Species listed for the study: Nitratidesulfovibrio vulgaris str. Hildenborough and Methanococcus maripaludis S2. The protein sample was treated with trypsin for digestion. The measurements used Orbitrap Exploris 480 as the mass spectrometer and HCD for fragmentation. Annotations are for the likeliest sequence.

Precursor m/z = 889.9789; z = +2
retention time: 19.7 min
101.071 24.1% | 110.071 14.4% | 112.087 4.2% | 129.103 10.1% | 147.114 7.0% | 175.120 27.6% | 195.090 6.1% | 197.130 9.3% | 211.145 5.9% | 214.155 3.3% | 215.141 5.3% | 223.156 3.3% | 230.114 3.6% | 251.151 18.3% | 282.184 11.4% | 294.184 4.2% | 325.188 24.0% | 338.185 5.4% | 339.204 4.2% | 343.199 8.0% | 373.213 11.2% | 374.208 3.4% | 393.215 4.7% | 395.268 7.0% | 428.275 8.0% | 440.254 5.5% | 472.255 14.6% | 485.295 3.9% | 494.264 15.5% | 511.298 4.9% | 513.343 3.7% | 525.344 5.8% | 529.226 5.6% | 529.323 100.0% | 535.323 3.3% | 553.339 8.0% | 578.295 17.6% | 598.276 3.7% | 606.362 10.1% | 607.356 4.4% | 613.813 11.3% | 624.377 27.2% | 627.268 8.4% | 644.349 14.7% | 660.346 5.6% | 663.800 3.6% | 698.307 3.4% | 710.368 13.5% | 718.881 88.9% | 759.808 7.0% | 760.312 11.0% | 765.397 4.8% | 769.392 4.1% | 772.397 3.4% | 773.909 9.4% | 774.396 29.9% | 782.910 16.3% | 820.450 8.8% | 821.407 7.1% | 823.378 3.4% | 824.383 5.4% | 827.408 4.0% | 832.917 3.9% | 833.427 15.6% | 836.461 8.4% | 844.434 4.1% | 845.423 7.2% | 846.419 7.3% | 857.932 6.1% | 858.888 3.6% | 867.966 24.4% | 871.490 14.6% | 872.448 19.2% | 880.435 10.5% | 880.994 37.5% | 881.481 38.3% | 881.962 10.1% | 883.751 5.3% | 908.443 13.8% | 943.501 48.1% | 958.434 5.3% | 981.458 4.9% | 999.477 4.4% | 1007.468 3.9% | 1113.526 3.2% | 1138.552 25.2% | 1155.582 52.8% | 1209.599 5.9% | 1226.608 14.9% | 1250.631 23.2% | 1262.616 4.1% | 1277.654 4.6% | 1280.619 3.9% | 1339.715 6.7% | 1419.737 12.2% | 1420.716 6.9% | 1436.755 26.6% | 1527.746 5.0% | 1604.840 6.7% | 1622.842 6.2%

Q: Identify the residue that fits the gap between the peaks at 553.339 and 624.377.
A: They sit 71.038 apart, and that matches alanine (A) (residue mass 71.037).

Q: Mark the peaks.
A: 175.120 -> y1 +R; 428.275 -> y3 +PR; 529.323 -> y4 +T; 644.349 -> y5 +D; 844.434 -> y7 +AE; 943.501 -> y8 +V; 472.255 -> y8²⁺; 1155.582 -> y10 +PD; 578.295 -> y10²⁺; 1226.608 -> y11 +A; 613.813 -> y11²⁺; 1339.715 -> y12 +L; 1436.755 -> y13 +P; 718.881 -> y13²⁺; 782.910 -> y14²⁺ +Q; 833.427 -> y15²⁺ +T; 215.141 -> b2 +LT; 343.199 -> b3 +Q; 440.254 -> b4 +P; 553.339 -> b5 +L; 624.377 -> b6 +A; 836.461 -> b8 +PD; 1250.631 -> b12; 1604.840 -> b15 +TPR; 827.408 -> y7-NH3; 1138.552 -> y10-NH3; 1209.599 -> y11-NH3; 1419.737 -> y13-NH3; 710.368 -> y13-NH3²⁺; 773.909 -> y14-H2O²⁺; 774.396 -> y14-NH3²⁺; 197.130 -> b2-H2O; 325.188 -> b3-H2O; 535.323 -> b5-H2O; 606.362 -> b6-H2O; 607.356 -> b6-NH3; 525.344 -> a5; 211.145 -> internal PL; 230.114 -> internal TQ; 282.184 -> internal PLA; 339.204 -> internal QPL; 494.264 -> internal PLAPD; 627.268 -> internal PDVAED; 101.071 -> imm. Q; 112.087 -> imm. R-NH3

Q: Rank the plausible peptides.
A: LTQPLAPDVAEDTPRR
P(correct): 99%
Other candidates: none found

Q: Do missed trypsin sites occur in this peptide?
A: Uncut after R15; total 1.